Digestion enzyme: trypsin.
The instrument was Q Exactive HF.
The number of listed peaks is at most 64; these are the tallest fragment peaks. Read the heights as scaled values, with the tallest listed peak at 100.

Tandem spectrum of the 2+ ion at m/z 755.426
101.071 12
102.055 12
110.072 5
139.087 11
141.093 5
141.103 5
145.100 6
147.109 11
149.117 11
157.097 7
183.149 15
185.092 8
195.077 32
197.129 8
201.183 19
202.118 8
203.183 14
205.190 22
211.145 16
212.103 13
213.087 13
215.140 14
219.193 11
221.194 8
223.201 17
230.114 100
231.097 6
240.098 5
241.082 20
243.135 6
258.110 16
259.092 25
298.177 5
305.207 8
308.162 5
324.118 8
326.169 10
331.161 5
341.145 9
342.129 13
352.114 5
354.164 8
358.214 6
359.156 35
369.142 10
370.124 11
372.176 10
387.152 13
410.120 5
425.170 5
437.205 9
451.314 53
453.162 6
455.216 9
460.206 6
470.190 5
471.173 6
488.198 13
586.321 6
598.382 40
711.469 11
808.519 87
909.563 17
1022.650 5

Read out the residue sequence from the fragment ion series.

The precursor is at m/z 755.426, its charge is 2+, and its neutral mass is 1508.837 Da.

y series, C-terminal end first, starting from the mass of water plus a proton (19.018):
y1 451.314: +432.296 = K(+304.21)
y2 598.382: +147.068 = F
y3 711.469: +113.087 = L/I
y4 808.519: +97.050 = P
y5 909.563: +101.044 = T
y6 1022.650: +113.087 = L/I
What remains between the final y ion and the whole peptide (MH+)? 487.19 = a stretch of undetermined residues

b ladder as read from the N-terminus, with a proton (1.007) as the base:
b2 230.114: +229.107 = perhaps Q + T (order unknown)
b3 359.156: +129.042 = E
b4 488.198: +129.042 = E

Sequence with mass gaps: [gap 229.107]EELTPLFK[iTRAQ8plex]. L stands for leucine or isoleucine, which have the same mass.

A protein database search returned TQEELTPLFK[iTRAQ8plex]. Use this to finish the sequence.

TQ accounts for the 229.107 gap (calc. 229.106).
Peptide mass: 1508.839 Da (calculated).

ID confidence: 99%
Fragment assignments: 101.071 -> immonium Q | 102.055 -> immonium E | 183.149 -> internal-PL-CO | 202.118 -> a(2) | 211.145 -> internal-PL | 212.103 -> b(2)-H2O | 213.087 -> b(2)-NH3 | 230.114 -> b(2) | 231.097 -> internal-EE-CO | 240.098 -> internal-QE-H2O | 241.082 -> internal-EE-H2O | 243.135 -> internal-EL | 258.110 -> internal-QE | 259.092 -> internal-EE | 331.161 -> a(3) | 341.145 -> b(3)-H2O | 342.129 -> b(3)-NH3 | 354.164 -> internal-EEL-H2O | 358.214 -> internal-PLF | 359.156 -> b(3) | 369.142 -> internal-QEE-H2O | 372.176 -> internal-EEL | 387.152 -> internal-QEE | 451.314 -> y(1) | 470.190 -> b(4)-H2O | 471.173 -> b(4)-NH3 | 488.198 -> b(4) | 598.382 -> y(2) | 711.469 -> y(3) | 808.519 -> y(4) | 909.563 -> y(5) | 1022.650 -> y(6)